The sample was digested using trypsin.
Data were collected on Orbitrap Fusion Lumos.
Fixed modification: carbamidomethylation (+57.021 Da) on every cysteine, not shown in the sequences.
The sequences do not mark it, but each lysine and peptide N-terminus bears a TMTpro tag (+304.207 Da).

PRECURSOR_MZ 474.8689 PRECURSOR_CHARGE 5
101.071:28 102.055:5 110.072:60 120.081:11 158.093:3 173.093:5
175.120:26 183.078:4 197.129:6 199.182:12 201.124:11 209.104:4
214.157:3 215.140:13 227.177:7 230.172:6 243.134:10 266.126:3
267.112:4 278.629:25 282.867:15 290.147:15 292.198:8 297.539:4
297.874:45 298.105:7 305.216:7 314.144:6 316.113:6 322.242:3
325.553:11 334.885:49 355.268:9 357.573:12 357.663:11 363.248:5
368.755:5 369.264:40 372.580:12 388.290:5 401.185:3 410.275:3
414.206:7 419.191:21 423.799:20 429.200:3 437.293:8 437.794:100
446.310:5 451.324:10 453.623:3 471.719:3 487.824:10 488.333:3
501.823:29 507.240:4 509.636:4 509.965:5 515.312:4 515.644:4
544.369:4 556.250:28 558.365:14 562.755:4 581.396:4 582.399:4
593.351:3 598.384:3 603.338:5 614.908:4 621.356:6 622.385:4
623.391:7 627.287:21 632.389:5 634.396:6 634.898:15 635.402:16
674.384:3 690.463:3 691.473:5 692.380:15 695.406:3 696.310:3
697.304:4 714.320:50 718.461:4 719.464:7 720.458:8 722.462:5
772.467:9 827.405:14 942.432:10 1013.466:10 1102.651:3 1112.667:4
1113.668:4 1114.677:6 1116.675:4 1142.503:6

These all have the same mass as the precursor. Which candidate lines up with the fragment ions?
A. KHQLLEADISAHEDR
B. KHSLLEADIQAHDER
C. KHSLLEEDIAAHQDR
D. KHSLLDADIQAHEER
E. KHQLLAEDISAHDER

Answer: A

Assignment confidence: very high, 99%
Fragment assignments:
ion	m/z
imm Q	101.07
imm E	102.06
imm H	110.07
y1-NH3	158.09
y1	175.12
internal-LL-CO	199.18
internal-IS	201.12
internal-AH	209.10
internal-LE-CO	215.14
internal-LL	227.18
internal-LE	243.13
internal-HQ	266.13
internal-HE	267.11
y4^2	278.63
y2	290.15
b2^3	292.20
internal-EAD-H2O	298.11
tag ion	305.22
y5^2	314.14
internal-EAD	316.11
b3^3	334.89
y6^2	357.66
b1^2	369.26
b4^3	372.58
b5^3	410.28
y7^2	414.21
y3	419.19
internal-LEAD	429.20
b2^2	437.79
y8^2	471.72
b3^2	501.82
y9^2	507.24
b8^3	515.31
b8^3 M+1	515.64
y4	556.25
b4^2	558.37
y10-H2O^2	562.76
b5^2	614.91
y5	627.29
y6-H2O	696.31
y6	714.32
b8^2	772.47
y7	827.41
y8	942.43
y9	1013.47
y10	1142.50